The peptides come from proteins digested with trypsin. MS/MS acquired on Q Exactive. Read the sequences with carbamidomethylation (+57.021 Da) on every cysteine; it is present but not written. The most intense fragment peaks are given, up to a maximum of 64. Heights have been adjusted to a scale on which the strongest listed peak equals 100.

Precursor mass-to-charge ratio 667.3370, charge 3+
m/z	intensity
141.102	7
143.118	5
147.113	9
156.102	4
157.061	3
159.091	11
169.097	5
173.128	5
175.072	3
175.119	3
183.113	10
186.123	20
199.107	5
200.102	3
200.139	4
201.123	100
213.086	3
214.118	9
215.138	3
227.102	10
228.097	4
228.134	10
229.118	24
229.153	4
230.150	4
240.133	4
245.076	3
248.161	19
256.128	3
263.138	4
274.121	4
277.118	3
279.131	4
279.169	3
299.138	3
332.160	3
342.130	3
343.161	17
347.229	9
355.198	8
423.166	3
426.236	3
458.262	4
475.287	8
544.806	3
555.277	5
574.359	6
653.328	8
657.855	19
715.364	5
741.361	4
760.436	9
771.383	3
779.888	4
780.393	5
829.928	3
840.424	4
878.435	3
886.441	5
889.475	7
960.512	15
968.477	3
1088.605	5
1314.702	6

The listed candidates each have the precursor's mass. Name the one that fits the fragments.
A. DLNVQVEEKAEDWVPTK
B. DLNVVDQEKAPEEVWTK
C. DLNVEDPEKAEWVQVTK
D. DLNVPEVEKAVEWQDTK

C
A count of matched b and y ions gives 6 for A, 6 for B, 17 for C and 6 for D.

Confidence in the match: confident
Fragment annotation: {"201.12": "a2", "229.12": "b2", "186.12": "int. NV-CO", "657.86": "y11^2+", "248.16": "y2", "343.16": "b3", "960.51": "y8", "159.09": "imm W", "228.13": "int. LN", "227.10": "int. PE", "147.11": "y1", "760.44": "y6", "214.12": "int. NV", "347.23": "y3", "475.29": "y4", "355.20": "int. PEK", "889.48": "y7", "574.36": "y5", "1314.70": "y11", "199.11": "int. PE-CO", "886.44": "y15^2+", "715.36": "y12^2+", "1088.61": "y9", "555.28": "int. PEKAE", "780.39": "y13^2+ iso1", "230.15": "y2-H2O", "779.89": "y13^2+", "458.26": "y4-NH3", "200.14": "int. KA", "544.81": "y9^2+", "771.38": "y13-NH3^2+", "426.24": "int. PEKA", "342.13": "int. EDP", "213.09": "int. DP", "245.08": "int. ED", "279.17": "y5-NH3^2+"}